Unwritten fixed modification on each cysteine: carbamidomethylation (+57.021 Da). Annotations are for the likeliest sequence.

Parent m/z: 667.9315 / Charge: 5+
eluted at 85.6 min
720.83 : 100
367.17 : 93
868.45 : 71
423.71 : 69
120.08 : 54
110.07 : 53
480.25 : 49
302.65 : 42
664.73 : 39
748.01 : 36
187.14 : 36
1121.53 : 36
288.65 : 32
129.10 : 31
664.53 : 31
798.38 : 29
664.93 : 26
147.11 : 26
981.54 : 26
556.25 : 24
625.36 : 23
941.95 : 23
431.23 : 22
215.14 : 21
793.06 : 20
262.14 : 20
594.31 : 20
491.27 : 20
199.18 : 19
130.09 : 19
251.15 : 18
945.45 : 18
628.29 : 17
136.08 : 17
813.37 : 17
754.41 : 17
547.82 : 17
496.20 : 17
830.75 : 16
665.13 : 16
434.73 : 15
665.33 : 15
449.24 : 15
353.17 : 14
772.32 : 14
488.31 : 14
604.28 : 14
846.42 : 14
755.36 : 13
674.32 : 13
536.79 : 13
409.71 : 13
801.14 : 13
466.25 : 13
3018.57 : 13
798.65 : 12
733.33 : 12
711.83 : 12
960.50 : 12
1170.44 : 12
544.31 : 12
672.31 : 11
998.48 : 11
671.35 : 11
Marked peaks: 110.07 -> H immonium, 129.10 -> y1-H2O, 130.09 -> y1-NH3, 136.08 -> Y immonium, 147.11 -> y1, 251.15 -> b2, 262.14 -> y2, 302.65 -> b5++, 367.17 -> b6++, 423.71 -> b7++, 434.73 -> y7++, 480.25 -> b8++, 488.31 -> y4, 491.27 -> y8++, 536.79 -> b9++, 547.82 -> y9++, 594.31 -> b10++, 604.28 -> b5, 625.36 -> y5, 628.29 -> b15+++, 664.53 -> parent-NH3^5, 664.73 -> parent-NH3^5 13C, 664.93 -> parent-NH3^5 13C2, 665.13 -> parent-NH3^5 13C3, 674.32 -> b11++, 733.33 -> b6, 748.01 -> b18+++, 754.41 -> y6, 755.36 -> y18+++, 793.06 -> y19+++, 813.37 -> b13++, 830.75 -> y20+++, 846.42 -> b7, 868.45 -> y7, 941.95 -> b15++, 981.54 -> y8, 998.48 -> b16++, 1121.53 -> b18++
Peptide call: HLESHELLLDCYDKEIMDILNEHLLDK - 99%
Elemental formula: C146H231N37O48S2
Theoretical neutral mass: 3334.6214 Da
Precursor mass error: -0.1 ppm
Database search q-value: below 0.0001
Measured neutral mass: 3334.621 Da
Order not fixed by the main ion series: H1-L2, E3-H5, Y12-D13, K14-E15, M17-D18

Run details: The sample derives from Mus musculus. Sample conditions: material: primary myoblasts; genotype: floxed control (Tnf flox); time: 2 days differentiation; extract: cytoplasmic protein fraction. The digesting enzyme was trypsin. Run on Orbitrap Exploris 480, fragmented with HCD.